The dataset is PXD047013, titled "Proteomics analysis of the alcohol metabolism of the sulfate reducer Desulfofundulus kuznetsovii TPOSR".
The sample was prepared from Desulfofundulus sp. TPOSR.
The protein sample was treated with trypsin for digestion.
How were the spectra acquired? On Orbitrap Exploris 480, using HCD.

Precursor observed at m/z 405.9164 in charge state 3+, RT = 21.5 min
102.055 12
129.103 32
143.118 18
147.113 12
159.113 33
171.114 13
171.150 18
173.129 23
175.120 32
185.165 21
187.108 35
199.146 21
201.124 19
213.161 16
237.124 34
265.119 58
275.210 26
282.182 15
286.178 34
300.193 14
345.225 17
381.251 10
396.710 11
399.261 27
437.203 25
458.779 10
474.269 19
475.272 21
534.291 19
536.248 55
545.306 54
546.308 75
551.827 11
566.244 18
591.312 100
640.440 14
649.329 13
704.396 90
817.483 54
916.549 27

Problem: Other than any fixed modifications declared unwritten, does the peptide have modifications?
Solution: No modifications to list.

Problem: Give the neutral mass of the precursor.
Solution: It is 1214.727 Da, since (m/z − 1.00728) × 3 gives that value.

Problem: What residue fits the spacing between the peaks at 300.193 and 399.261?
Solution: The step is 99.068; valine (V) has residue mass 99.068 and matches it.

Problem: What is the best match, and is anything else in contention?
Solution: LSVVILGSGDKK (firm)

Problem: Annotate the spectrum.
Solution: [(591.312, "y6"), (704.396, "y7"), (817.483, "y8"), (187.108, "y3-NH3 2+"), (286.178, "internal SVV"), (129.103, "y1-H2O"), (916.549, "y9"), (399.261, "b4"), (275.210, "y2"), (173.129, "a2"), (185.165, "internal VI-CO"), (199.146, "internal VV"), (201.124, "b2"), (534.291, "y5"), (171.150, "internal VV-CO"), (143.118, "internal LG-CO"), (213.161, "internal VI"), (282.182, "b3-H2O"), (300.193, "b3"), (171.114, "internal LG"), (147.113, "y1"), (551.827, "y11 2+"), (381.251, "b4-H2O"), (458.779, "y9 2+")]

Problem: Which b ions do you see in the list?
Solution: b2, b3 and b4.

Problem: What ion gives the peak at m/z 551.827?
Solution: The ion y11 2+ accounts for m/z 551.827: the last 11 residues (SVVILGSGDKK), charge 2+.

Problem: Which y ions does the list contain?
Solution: y1, y2, y5, y6, y7, y8, y9 and y11.

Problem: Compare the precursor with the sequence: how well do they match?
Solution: The calculated m/z equals 405.9151; accordingly, the error equals +3.2 ppm.